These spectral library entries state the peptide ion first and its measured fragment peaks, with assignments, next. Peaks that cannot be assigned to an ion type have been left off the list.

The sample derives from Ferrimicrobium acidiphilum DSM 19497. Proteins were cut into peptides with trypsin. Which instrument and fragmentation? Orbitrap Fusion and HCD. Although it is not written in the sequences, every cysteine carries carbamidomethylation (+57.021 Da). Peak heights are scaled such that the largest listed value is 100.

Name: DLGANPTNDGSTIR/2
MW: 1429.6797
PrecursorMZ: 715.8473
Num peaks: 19
201.123 7 a2+
229.117 7 b2+
243.109 6 int GAN
286.140 17 b3+
357.176 9 b4+
384.190 3 int ANPT
471.220 8 b5+
480.740 20 y9++
533.305 6 y5+
537.762 10 y10++
593.284 4 y12-NH3++
648.332 5 y6+
762.375 9 y7+
863.422 7 y8+
942.458 3 y9-H2O+
943.452 4 y9-NH3+
960.474 100 y9+
1074.517 30 y10+
1202.575 9 y12+
Reliability: 99%

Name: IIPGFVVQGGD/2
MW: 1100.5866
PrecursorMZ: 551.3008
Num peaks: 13
134.044 87 y1+
191.066 49 y2+
199.181 98 a2+
227.175 46 b2+
228.134 47 int VQ
248.087 59 y3+
302.151 72 int PGF
358.135 43 y4-H2O+
376.148 85 y4+
401.221 99 int PGFV
500.289 78 int PGFVV
628.350 42 int PGFVVQ
875.435 100 y9+
Reliability: 99%

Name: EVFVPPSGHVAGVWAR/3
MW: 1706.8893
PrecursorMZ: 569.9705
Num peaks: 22
201.123 9 a2+
211.107 1 b2-H2O+
219.149 3 int VF-CO
229.118 6 b2+
247.144 1 int VF
330.181 1 y6++
358.176 6 b3-H2O+
376.186 6 b3+
476.226 2 int PPSGH
520.275 1 y10++
575.293 1 int PPSGHV
588.324 2 y5+
608.324 2 y12-H2O++
617.328 100 y12++
659.362 4 y6+
666.862 4 y13++
740.394 2 y14++
758.430 2 y7+
952.509 1 y9+
1039.539 2 y10+
1136.590 5 y11+
1233.641 2 y12+
Reliability: 99%